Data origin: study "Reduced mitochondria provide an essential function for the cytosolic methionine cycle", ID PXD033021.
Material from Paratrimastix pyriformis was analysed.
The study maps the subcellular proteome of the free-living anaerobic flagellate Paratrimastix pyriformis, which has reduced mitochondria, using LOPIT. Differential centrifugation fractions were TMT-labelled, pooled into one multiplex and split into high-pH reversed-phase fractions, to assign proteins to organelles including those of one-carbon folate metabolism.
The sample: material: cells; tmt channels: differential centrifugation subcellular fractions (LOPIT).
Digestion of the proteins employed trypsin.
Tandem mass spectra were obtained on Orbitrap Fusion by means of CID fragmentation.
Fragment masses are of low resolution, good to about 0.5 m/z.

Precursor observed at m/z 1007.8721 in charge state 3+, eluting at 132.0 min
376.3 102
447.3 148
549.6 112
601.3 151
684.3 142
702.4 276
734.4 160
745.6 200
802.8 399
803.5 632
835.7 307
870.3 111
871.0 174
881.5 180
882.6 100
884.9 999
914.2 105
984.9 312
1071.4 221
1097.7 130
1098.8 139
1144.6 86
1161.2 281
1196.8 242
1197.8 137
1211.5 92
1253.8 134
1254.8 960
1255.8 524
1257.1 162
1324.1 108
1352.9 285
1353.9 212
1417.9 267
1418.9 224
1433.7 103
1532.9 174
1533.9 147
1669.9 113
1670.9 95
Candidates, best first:
#1 [+229.1629]-EIETPGQLVGVHDYPFEFSTVAK[+229.1629] [99%]
Formula: C134[13C]8H215N29[15N]2O41
Share of listed intensity explained: 79%
Bonds covered: 13 of 22
Protein's organism: Paratrimastix pyriformis
Order not shown by the fragments: E1-E3, P5-L8, P15-E17, S19-V21
Annotated peaks: 376.3 y1 | 447.3 y2 | 734.4 y5 | 881.5 y6 | 1254.8 y9 | 1417.9 y10 | 1532.9 y11 | 1669.9 y12 | 835.7 y12++ | 1211.5 y20++ | 601.3 b3 | 702.4 b4 | 1097.7 b8 | 549.6 b8++ | 1196.8 b9 | 1253.8 b10 | 1352.9 b11 | 745.6 b12++ | 802.8 b13++ | 1071.4 b17++ | 1144.6 b18++ | 1324.1 b22++ | 684.3 b4-H2O | 884.9 b14++ or y13++ | 882.6 y6 M+1 | 1197.8 b9 M+1 | 1255.8 y9 M+1 | 1353.9 b11 M+1 | 1418.9 y10 M+1 | 1533.9 y11 M+1 | 1670.9 y12 M+1